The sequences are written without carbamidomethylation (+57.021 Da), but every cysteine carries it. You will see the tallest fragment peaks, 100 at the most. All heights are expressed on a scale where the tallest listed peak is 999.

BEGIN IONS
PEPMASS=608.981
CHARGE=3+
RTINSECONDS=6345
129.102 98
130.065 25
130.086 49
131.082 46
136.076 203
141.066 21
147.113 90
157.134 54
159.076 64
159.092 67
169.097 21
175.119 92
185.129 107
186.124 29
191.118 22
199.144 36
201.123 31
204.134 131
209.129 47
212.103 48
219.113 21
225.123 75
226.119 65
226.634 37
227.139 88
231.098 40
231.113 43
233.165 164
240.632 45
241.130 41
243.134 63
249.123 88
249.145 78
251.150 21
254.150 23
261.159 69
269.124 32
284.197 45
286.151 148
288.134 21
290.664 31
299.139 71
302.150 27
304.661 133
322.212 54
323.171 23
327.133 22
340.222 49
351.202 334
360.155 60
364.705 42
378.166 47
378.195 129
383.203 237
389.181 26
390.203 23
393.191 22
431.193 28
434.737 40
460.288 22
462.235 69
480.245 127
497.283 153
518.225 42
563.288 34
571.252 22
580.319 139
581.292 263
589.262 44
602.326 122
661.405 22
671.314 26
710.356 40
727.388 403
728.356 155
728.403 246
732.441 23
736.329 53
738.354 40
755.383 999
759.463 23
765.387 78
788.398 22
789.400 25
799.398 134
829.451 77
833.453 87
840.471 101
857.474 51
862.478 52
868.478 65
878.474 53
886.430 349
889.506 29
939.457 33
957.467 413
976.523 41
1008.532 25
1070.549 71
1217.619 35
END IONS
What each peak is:
- 129.102: y1-H2O
- 130.086: y1-NH3
- 131.082: internal AS-CO
- 141.066: internal AS-H2O
- 147.113: y1
- 157.134: internal IA-CO
- 159.076: internal AS
- 185.129: internal IA
- 186.124: y2-H2O
- 191.118: internal AF-CO
- 204.134: y2
- 219.113: internal AF
- 226.119: internal PQ
- 231.098: internal TE
- 231.113: internal FT-H2O
- 233.165: internal FI-CO
- 240.632: b4(2+)
- 249.123: internal FT
- 261.159: internal FI
- 269.124: b2-NH3
- 286.151: b2
- 304.661: b5(2+)
- 323.171: internal PPQ
- 351.202: y3
- 360.155: internal FTE-H2O
- 378.166: internal FTE
- 378.195: b6(2+)
- 383.203: b3
- 434.737: b7(2+)
- 462.235: y4-H2O
- 480.245: y4
- 563.288: y5-H2O
- 581.292: y5
- 710.356: y6-H2O
- 727.388: a6
- 728.356: y6
- 738.354: b6-NH3
- 755.383: b6
- 799.398: y7
- 886.430: y8
- 939.457: y9-H2O
- 957.467: y9
- 1008.532: b9-H2O
- 1070.549: y10
- 1217.619: y11
Top hit: REPPQFIASAFTEFGK
Chance of being right: 0.99
Mods: none | Elemental formula: C85H125N21O24 | Calculated mass: 1823.9206 Da | Intensity explained: 65% | Backbone bonds with an ion: 14 of 15 | Organism: Dicentrarchus labrax | Measured neutral mass: 1823.921 Da | Order not fixed by the main ion series: R1-E2

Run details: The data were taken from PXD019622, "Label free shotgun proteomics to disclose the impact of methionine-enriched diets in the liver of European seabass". In terms of species, the sample is from Dicentrarchus labrax. The sample: material: liver; time: 85 days of feeding. Enzyme used for proteolysis: trypsin. Recorded on Q Exactive.